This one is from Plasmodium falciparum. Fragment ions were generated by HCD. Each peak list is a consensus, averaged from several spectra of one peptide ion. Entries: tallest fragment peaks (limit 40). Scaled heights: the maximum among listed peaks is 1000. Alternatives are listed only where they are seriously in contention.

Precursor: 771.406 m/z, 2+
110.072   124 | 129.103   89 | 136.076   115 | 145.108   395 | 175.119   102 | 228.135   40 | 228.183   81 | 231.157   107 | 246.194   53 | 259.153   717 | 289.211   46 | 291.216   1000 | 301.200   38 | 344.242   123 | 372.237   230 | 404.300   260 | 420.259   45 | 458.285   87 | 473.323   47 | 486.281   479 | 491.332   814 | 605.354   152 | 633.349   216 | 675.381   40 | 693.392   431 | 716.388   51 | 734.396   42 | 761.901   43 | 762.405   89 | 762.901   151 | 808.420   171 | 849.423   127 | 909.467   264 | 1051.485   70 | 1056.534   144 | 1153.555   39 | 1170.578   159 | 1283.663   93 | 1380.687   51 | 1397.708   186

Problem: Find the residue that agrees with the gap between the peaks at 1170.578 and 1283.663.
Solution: The residue mass of leucine or isoleucine (L/I) is 113.084, which matches the gap of 113.085.

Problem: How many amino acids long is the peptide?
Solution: 11 residues.

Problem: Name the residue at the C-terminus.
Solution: Lysine, symbol K.

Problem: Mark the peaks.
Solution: 291.216 y(1) +K(+144.10) | 404.300 y(2) +L | 491.332 y(3) +S | 693.392 y(5) +SD | 808.420 y(6) +D | 909.467 y(7) +T | 1056.534 y(8) +F | 1170.578 y(9) +N | 1283.663 y(10) +I | 259.153 b(1) +(+144.10)-N | 372.237 b(2) +I | 486.281 b(3) +N | 633.349 b(4) +F | 734.396 b(5) +T | 849.423 b(6) +D | 1051.485 b(8) +SD | 473.323 y(3)-H2O | 675.381 y(5)-H2O | 1153.555 y(9)-NH3 | 716.388 b(5)-H2O | 231.157 a(1) | 344.242 a(2) | 458.285 a(3) | 605.354 a(4) | 762.405 prec-H2O²⁺ | 762.901 prec-NH3²⁺ | 228.135 internal-IN | 145.108 tag ion

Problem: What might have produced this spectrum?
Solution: (+144.10)-NINFTDSDSLK(+144.10)
Chance of being right: 99%

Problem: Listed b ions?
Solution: b1, b2, b3, b4, b5, b6 and b8.

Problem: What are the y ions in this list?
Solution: y1, y2, y3, y5, y6, y7, y8, y9 and y10.

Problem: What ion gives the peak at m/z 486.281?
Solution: The peak at m/z 486.281 comes from b(3), that is, the first 3 residues (NIN), charge 1+.